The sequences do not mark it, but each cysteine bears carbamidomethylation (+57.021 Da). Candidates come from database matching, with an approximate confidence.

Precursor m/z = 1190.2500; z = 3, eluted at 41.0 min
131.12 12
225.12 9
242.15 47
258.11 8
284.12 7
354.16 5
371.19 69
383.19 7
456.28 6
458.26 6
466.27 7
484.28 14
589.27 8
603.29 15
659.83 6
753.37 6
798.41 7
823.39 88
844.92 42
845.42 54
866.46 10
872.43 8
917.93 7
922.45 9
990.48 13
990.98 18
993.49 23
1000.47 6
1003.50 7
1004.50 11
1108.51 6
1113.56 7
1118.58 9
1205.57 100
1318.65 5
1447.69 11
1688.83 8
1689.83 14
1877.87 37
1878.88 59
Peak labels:
* 589.27 = y5
* 823.39 = y7
* 922.45 = y8
* 993.49 = y9
* 1108.51 = y10
* 1205.57 = y11
* 603.29 = y11++
* 1318.65 = y12
* 659.83 = y12++
* 1447.69 = y13
* 1688.83 = y15
* 844.92 = y15++
* 242.15 = int(LQ)
* 258.11 = int(QE)
* 284.12 = int(PDA)
* 371.19 = int(LQE)
* 383.19 = int(PDAV)
* 484.28 = int(LQEL)
* 845.42 = y15++ isotope
* 1689.83 = y15 isotope
Likeliest peptide: IM(ox)PDKCKCVDFQTLKLQELPDAVPHGEMPR, good, 90%
Mods: oxidation on M2
Chemical formula: C154H250N42O47S4
Mass error: -1.8 ppm
Matched intensity: 68%
Taxon: Homo sapiens
Observed mass: 3567.728 Da

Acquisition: The material is from Homo sapiens. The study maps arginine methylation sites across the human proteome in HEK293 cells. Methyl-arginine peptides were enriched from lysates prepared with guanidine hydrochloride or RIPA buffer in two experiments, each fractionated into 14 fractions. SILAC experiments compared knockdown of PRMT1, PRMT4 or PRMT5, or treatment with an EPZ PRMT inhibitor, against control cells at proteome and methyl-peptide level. Tandem mass spectra were obtained by HCD.